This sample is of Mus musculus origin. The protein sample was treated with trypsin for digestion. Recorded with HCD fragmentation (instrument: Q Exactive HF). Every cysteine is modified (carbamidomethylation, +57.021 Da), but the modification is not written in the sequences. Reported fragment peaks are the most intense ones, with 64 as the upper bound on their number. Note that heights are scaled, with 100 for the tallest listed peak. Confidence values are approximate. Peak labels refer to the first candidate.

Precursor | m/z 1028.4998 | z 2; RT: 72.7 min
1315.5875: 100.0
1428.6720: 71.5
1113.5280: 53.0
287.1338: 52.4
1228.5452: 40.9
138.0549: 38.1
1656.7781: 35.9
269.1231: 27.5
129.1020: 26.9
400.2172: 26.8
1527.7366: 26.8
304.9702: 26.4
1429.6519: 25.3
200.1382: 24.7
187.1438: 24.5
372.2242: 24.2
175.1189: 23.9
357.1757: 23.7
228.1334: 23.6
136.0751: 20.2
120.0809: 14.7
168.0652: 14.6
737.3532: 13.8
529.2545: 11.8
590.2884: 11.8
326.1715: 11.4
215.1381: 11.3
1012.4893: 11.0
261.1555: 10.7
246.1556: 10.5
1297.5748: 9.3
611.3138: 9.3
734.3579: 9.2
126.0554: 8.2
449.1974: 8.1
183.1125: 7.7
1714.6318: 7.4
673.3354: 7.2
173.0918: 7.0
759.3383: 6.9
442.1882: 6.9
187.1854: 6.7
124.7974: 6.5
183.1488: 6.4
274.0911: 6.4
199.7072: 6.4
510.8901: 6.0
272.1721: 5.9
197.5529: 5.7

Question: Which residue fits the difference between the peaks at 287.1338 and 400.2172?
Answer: A residue mass of 113.0841, that of leucine or isoleucine (L/I), matches the observed gap of 113.0834.

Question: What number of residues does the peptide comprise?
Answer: 18 residues.

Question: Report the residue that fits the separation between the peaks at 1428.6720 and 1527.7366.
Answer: The match is valine (V): gap 99.0646, residue mass 99.0684.

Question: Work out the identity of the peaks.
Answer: 120.0809 is imm. F; 173.0918 is b2; 175.1189 is y1; 200.1382 is int. NI-28; 228.1334 is int. NI; 246.1556 is y2; 269.1231 is b3-18; 287.1338 is b3; 357.1757 is int. NIE; 372.2242 is a4; 400.2172 is b4; 529.2545 is b5; 590.2884 is y5; 737.3532 is y6; 1012.4893 is y8; 1113.5280 is y9; 1228.5452 is y10; 1297.5748 is y11-18; 1315.5875 is y11; 1428.6720 is y12; 1527.7366 is y13; 1656.7781 is y14

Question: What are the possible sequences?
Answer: ATNIEVLSN[+0.9840]TFQFTNEAR [0.99]

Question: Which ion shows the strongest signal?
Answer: The signal at m/z 1315.5875 is annotated y11: the last 11 residues (SNTFQFTNEAR), charge 1+.